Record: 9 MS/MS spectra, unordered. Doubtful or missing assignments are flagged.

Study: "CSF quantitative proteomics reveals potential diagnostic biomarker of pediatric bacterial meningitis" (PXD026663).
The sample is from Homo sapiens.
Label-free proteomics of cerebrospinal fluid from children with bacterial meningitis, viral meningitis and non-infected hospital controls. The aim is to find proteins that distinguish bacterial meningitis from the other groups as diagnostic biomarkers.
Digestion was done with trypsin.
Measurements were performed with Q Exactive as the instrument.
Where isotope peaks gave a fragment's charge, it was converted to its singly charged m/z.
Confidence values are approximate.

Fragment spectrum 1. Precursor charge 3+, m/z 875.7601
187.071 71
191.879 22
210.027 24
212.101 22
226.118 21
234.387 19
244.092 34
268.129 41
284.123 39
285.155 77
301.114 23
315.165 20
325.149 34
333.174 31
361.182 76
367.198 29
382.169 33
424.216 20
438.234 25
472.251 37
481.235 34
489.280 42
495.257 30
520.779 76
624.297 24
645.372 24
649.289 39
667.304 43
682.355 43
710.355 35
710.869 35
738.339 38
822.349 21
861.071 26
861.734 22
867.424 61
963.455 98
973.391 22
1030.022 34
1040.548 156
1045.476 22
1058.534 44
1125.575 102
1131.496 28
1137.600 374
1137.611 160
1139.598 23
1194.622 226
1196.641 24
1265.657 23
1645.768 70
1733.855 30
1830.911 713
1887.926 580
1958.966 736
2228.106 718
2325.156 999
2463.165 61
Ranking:
- GEGGPP(+15.99)GVAGPP(+15.99)GGSGPAGPP(+15.99)GPQGVKGER: 60%
- GEGGPP(+15.99)GVAGPP(+15.99)GGSGPAGPPGP(+15.99)QGVKGER: 5%
- GEGGPP(+15.99)GVAGPPGGSGP(+15.99)AGPP(+15.99)GPQGVKGER: 5%
- something else: 30%
Same sequence; the site is what is uncertain.
Peak assignments (first sequence): 2325.156 = y26; 1958.966 = y22; 2228.106 = y25; 1830.911 = y20; 1887.926 = y21; 1137.600 = y11; 1194.622 = y12; 1040.548 = y10; 285.155 = int QGV; 361.182 = y3; 520.779 = y10(2+); 187.071 = b2; 867.424 = y19(2+); 667.304 = b8; 489.280 = y4; 268.129 = int GPP(+15.99); 649.289 = b8-18; 738.339 = b9; 472.251 = y4-17; 244.092 = b3; 325.149 = int GGPP(+15.99); 495.257 = int PP(+15.99)GVAG; 1733.855 = y19; 367.198 = int PP(+15.99)GV; 438.234 = int PP(+15.99)GVA; 645.372 = y6; 1265.657 = y13; 301.114 = b4; 212.101 = int GGP; 226.118 = int PQ; 315.165 = int KGE

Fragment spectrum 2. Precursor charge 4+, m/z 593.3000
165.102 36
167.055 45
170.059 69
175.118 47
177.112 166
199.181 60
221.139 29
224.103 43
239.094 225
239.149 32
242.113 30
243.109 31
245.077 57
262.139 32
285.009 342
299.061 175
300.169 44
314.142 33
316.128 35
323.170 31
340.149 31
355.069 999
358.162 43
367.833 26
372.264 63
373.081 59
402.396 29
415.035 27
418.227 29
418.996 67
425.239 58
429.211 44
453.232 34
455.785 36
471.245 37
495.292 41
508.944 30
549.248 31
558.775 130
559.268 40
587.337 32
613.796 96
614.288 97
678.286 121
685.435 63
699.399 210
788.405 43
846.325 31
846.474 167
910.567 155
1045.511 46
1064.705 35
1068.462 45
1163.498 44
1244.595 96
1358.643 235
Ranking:
- EDLIWELLNQAQEH(+57.02)FGKDK: 40%
- EDLIWELLNQAQEHFGK(+57.02)DK: 30%
- something else: 30%
Same sequence; the site is what is uncertain.
Peak assignments (first sequence): 1358.643 = y11; 558.775 = y9(2+); 614.288 = y10-17(2+); 613.796 = y10-18(2+); 1244.595 = y10; 245.077 = b2; 1045.511 = y8; 788.405 = y6; 358.162 = b3; 471.245 = b4; 453.232 = b4-18; 262.139 = y2; 340.149 = b3-18

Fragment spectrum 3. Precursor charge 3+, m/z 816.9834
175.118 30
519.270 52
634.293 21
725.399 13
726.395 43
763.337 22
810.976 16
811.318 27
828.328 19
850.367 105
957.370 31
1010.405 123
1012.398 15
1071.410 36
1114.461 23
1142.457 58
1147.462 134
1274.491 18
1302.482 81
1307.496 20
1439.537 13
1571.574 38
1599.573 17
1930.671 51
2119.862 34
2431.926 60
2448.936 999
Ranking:
- C(+39.99)GEVRNEENAC(+57.02)HC(+57.02)SEDC(+57.02)LAR: 70%
- something else: 30%
Peak assignments: 2448.936 = parent; 1147.462 = y9; 1010.405 = y8; 850.367 = y7; 1302.482 = b11; 1142.457 = b10; 519.270 = y4; 1930.671 = b16; 1571.574 = a13; 1071.410 = b9; 2119.862 = y17; 957.370 = b8; 175.118 = y1; 811.318 = y13(2+); 1114.461 = a10; 763.337 = y6; 634.293 = y5; 1307.496 = y10; 828.328 = b7; 1274.491 = a11; 1599.573 = b13; 810.976 = parent-18(3+); 1439.537 = b12

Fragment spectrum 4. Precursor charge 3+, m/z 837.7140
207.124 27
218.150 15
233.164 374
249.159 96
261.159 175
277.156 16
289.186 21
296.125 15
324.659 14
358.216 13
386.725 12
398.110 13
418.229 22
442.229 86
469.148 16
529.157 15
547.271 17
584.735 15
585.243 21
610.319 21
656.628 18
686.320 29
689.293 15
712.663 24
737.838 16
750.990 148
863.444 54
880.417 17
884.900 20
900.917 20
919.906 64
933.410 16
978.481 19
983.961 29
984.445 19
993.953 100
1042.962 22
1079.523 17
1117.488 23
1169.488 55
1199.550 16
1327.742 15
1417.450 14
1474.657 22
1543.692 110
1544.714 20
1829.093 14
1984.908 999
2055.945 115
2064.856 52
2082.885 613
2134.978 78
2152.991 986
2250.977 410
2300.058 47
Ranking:
- LFPAPSEKS(+79.97)HEETDSTKEEAAK: 80%
- LFPAPS(+79.97)EKSHEETDSTKEEAAK: 10%
Same sequence; the site is what is uncertain.
Protein's organism: Homo sapiens
Peak assignments (first sequence): 1984.908 = y18-98; 2152.991 = y20-98; 2082.885 = y18; 2250.977 = y20; 233.164 = a2; 261.159 = b2; 2055.945 = y19-98; 1543.692 = y14-98; 442.229 = int PSEK; 863.444 = y8; 2064.856 = y18-18; 2300.058 = y21-98; 1117.488 = y20-17(2+); 1474.657 = y13; 418.229 = y4; 289.186 = y3; 610.319 = int PAPSEK; 900.917 = y16-98(2+); 978.481 = y9; 1079.523 = y10; 547.271 = y5; 737.838 = y13(2+); 218.150 = y2; 358.216 = b3

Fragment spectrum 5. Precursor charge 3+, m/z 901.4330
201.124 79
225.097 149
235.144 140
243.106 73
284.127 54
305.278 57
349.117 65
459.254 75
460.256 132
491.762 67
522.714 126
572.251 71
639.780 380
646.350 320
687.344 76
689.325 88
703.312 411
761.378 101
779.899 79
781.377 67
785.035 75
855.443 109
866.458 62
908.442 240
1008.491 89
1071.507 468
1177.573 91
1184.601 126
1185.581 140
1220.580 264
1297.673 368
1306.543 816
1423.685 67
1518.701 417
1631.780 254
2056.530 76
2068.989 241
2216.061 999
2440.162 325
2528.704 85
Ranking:
- YVSHFETEGPHVLLYFDSVPTSR and a sodium ion in place of a proton (+21.982 Da), position not fixed by the fragments: 90%
Peak assignments: 2216.061 = y19; 1306.543 = b11; 1071.507 = y9; 1518.701 = b13; 703.312 = b12(2+); 1297.673 = y11; 2440.162 = y21; 646.350 = y6; 1220.580 = y21(2+); 1631.780 = b14; 2068.989 = y18; 908.442 = y8; 225.097 = int SH; 235.144 = a2; 460.256 = y4; 1184.601 = y10; 761.378 = y7

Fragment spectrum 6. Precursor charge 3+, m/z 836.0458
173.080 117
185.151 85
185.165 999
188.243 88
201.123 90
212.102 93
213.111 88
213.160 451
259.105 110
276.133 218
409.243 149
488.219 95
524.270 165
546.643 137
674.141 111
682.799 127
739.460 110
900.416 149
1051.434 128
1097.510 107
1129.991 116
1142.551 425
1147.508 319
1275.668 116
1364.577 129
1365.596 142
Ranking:
- LVFQQFDLEPSEGC(+57.02)FYDYVK with a sodium ion in place of a proton (+21.982 Da); the site is not settled: 40%
- something else: 60%
Peak assignments: 185.165 = a2; 213.160 = b2; 1142.551 = b9; 1147.508 = y18(2+); 276.133 = int FQ; 524.270 = y4; 900.416 = b7; 409.243 = y3; 1364.577 = y11; 682.799 = y11(2+)

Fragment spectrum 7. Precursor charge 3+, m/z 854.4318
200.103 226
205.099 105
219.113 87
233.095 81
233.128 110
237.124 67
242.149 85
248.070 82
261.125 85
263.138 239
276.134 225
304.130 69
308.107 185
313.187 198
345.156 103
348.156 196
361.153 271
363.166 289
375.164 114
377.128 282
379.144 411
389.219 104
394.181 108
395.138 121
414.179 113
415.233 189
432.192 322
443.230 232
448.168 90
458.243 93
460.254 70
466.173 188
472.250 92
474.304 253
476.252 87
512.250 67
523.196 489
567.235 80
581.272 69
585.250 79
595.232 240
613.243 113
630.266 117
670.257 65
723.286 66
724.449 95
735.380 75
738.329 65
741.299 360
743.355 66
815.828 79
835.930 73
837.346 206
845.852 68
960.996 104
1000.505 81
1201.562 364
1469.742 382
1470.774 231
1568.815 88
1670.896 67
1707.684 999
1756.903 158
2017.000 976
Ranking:
- TMQALPYSTVGN(-17.03)SNNYLHLSVLR: 15%
- TMQALPYSTVGNSN(-17.03)NYLHLSVLR: 10%
- TMQALPYSTVGNSNN(-17.03)YLHLSVLR: 10%
- something else: 65%
Same sequence; the site is what is uncertain.
Peak assignments (first sequence): 2017.000 = y18; 1469.742 = y13; 432.192 = b4; 361.153 = b3; 474.304 = y4; 313.187 = int QAL; 348.156 = int PYS; 1756.903 = y16; 414.179 = b4-18; 205.099 = a2; 724.449 = y6; 1568.815 = y14; 233.095 = b2; 1000.505 = y18-17(2+); 735.380 = y13(2+)

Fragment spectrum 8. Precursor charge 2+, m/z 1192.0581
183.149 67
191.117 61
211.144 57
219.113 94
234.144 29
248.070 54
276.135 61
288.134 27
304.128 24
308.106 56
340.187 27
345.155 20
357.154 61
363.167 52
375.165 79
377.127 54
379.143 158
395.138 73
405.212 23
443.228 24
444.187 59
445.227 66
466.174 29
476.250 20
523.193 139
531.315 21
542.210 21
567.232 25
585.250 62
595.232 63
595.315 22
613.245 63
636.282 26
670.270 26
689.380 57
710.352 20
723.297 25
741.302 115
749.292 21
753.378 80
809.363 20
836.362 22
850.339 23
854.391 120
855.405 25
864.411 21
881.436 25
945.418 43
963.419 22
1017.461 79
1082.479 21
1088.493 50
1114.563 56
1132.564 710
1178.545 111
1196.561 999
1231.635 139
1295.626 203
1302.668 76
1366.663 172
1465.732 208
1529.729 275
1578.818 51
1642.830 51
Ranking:
- AFC(+57.02)SFQIYAVPW(+31.99)QGTM(+15.99)TLSK: 90%
Modifications: carbamidomethylation on C3, dioxidation on W12 and oxidation on M16; Precursor mass error: -0.3 ppm; Protein's organism: Homo sapiens; Order not fixed by the main ion series: A1-F2, P11-W12, G14-T15, M16-L18, S19-K20
Peak assignments: 1196.561 = y10; 1132.564 = y10-64; 1529.729 = y13; 1465.732 = y13-64; 1295.626 = y11; 1366.663 = y12; 379.143 = b3; 1231.635 = y11-64; 523.193 = int C(+57.02)SFQ; 854.391 = b7; 741.302 = b6; 1178.545 = y10-18; 219.113 = b2; 753.378 = y7; 1017.461 = b8; 1302.668 = y12-64; 395.138 = int FC(+57.02)S; 613.245 = b5; 595.232 = b5-18; 585.250 = a5; 276.135 = int FQ; 191.117 = a2; 444.187 = int PW(+31.99)Q; 689.380 = y7-64; 308.106 = int FC(+57.02); 248.070 = int C(+57.02)S; 377.127 = int FC(+57.02)S-18; 363.167 = int SFQ; 1642.830 = y14; 1578.818 = y14-64; 1088.493 = b9; 466.174 = b4; 234.144 = y2; 723.297 = b6-18; 881.436 = y8; 405.212 = int QIY; 595.315 = y5; 836.362 = b7-18; 542.210 = int FC(+57.02)SF; 749.292 = int PW(+31.99)QGTM(+15.99); 864.411 = y8-17; 1082.479 = y9-17; 531.315 = y5-64; 476.250 = int SFQI; 345.155 = int SFQ-18

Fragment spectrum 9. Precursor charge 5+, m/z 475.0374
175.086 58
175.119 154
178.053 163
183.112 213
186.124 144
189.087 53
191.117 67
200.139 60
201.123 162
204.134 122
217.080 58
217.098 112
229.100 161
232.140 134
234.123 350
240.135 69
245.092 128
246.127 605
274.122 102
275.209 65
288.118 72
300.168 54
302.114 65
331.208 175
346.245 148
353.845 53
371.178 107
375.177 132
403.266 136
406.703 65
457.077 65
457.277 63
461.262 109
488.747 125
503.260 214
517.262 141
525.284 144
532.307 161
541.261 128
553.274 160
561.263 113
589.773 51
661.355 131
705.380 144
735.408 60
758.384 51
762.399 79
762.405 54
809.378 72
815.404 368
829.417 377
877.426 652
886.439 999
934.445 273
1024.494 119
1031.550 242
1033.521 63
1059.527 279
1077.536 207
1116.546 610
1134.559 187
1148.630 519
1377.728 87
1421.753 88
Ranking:
- K(+57.02)LYHSEAFTVNFGDTEEAKK: 25%
- (+57.02)-KLYHSEAFTVNFGDTEEAKK: 20%
- KLYHSEAFTVNFGDTEE(+57.02)AKK: 15%
- something else: 40%
Same sequence; the site is what is uncertain.
Peak assignments (first sequence): 886.439 = b7; 877.426 = y8; 1116.546 = b9-18; 815.404 = b6; 1134.559 = b9; 346.245 = y3; 705.380 = y6; 517.262 = b8(2+); 1024.494 = y9; 561.263 = y10-17(2+); 288.118 = int SEA; 275.209 = y2; 1033.521 = b8; 457.277 = y4-18; 300.168 = b4(2+)